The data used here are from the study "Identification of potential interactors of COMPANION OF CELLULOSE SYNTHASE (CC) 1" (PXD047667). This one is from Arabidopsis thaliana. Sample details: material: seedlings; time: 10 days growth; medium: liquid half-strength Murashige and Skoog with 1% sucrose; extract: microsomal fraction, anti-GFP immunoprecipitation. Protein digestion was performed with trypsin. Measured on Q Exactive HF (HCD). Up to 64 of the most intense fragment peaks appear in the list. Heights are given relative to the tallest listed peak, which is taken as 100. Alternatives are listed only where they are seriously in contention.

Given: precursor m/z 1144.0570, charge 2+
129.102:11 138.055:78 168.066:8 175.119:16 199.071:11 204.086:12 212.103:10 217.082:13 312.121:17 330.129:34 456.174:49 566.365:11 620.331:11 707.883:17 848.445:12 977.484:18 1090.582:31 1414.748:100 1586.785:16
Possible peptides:
1) (ac)-ASESGLNGDPNILEEVSETKR, probability 90%
PTMs: acetylation on the N-terminus
Molecular formula: C94H155N27O39
Calculated monoisotopic mass: 2286.0975 Da
Error: +0.8 ppm
Intensity explained: 75%
Cleavages seen: 8 of 20
Neutral mass: 2286.099 Da
Order not shown by the fragments: A1-E3, S4-N7, G8-D9, P10-I12, E15-V16, S17-K20
Fragment assignments:
| m/z | ion |
|---|---|
| 175.12 | y1 |
| 620.33 | y5 |
| 848.45 | y7 |
| 977.48 | y8 |
| 1090.58 | y9 |
| 1414.75 | y12 |
| 707.88 | y12^2 |
| 1586.79 | y14 |
| 330.13 | b3 |
| 312.12 | b3-18 |
| 456.17 | b5-18 |
| 199.07 | internal SE-18 |
| 212.10 | internal PN |
| 217.08 | internal SE |